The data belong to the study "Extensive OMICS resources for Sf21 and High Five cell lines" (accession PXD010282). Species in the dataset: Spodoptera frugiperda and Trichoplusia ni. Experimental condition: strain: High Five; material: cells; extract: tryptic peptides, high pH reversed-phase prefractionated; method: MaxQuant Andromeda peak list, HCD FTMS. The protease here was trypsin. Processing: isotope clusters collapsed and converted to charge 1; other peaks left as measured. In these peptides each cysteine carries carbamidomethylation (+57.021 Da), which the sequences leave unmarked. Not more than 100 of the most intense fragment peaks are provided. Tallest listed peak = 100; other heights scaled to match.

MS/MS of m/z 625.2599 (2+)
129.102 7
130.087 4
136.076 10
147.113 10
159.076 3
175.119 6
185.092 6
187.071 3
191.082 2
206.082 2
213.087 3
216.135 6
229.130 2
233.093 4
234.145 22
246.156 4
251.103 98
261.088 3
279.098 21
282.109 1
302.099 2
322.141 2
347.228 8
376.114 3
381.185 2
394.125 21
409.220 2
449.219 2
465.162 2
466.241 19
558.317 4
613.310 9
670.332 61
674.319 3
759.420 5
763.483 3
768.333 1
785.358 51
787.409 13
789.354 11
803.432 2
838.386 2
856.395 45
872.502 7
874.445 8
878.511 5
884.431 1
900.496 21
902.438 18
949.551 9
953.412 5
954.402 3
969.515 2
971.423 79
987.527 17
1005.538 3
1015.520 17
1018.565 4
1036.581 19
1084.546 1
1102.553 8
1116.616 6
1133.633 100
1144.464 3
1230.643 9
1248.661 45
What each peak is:
  136.076 Imm-Y
  159.076 DA-CO internal
  175.119 y1+
  187.071 DA internal
  229.130 y2-NH3+
  246.156 y2+
  251.103 a2+
  261.088 b2-H2O+
  279.098 b2+
  302.099 DAD internal
  376.114 b3-H2O+
  394.125 b3+
  409.220 y3+
  449.219 y4-NH3+
  465.162 b4+
  466.241 y4+
  613.310 y5+
  670.332 y6+
  768.333 y7-NH3+
  785.358 y7+
  838.386 y8-H2O+
  856.395 y8+
  953.412 y9-H2O+
  954.402 y9-NH3+
  971.423 y9+
Candidate: DYDADGFGYAR (prob. 99%)
Monoisotopic mass: 1248.5047 Da
Precursor error: +0.4 ppm
Cleavages seen: 9 of 10
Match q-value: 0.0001
Protein: RalBP1-associated Eps domain-containing protein 1 (LOC113508968, A0A7E5X5G3)
Protein positions: 636-646
Species: Trichoplusia ni
Measured neutral mass: 1248.505 Da
Stretches of unproven order: D1-Y2